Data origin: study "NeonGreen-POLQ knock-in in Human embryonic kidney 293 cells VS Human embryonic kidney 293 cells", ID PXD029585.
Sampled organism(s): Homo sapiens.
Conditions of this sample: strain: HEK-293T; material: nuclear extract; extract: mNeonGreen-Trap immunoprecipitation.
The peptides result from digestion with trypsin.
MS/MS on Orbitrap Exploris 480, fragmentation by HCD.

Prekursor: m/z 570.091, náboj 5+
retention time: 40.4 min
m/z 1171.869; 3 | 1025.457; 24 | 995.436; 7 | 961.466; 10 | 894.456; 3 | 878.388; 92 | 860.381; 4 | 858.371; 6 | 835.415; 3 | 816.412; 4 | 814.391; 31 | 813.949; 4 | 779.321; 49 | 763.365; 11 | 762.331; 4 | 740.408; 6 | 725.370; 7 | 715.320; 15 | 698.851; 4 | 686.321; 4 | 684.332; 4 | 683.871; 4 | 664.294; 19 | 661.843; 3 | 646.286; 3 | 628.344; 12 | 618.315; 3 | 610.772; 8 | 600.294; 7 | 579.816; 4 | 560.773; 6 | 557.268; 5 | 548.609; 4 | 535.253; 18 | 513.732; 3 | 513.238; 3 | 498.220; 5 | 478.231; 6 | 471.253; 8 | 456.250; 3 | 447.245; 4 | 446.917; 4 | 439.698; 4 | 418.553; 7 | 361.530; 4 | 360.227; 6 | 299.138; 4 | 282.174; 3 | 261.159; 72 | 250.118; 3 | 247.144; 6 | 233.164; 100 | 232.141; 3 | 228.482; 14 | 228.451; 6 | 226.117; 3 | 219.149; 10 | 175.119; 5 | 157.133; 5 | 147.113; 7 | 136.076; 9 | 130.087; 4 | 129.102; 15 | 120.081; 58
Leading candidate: HRSPLEKPHNGLLFPQHGDYQYGR
Confidence: highly likely
Modifications: none
Formula: C128H188N40O35
Theoretical neutral mass: 2845.4161 Da
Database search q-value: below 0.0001
Organism: Homo sapiens
Fragment assignments: {"175.119": "y(1) +R", "232.141": "y(2) +G", "686.321": "y(5) +YQY", "858.371": "y(7) +GD", "995.436": "y(8) +H", "498.220": "y(8)(2+)", "610.772": "y(10)(2+) +PQ", "361.530": "b(9)(3+)", "418.553": "b(11)(3+) +NG", "683.871": "b(12)(2+) +L", "456.250": "b(12)(3+)", "740.408": "b(13)(2+) +L", "813.949": "b(14)(2+) +F", "618.315": "b(11)-H2O(2+)", "120.081": "immonium F", "136.076": "immonium Y"}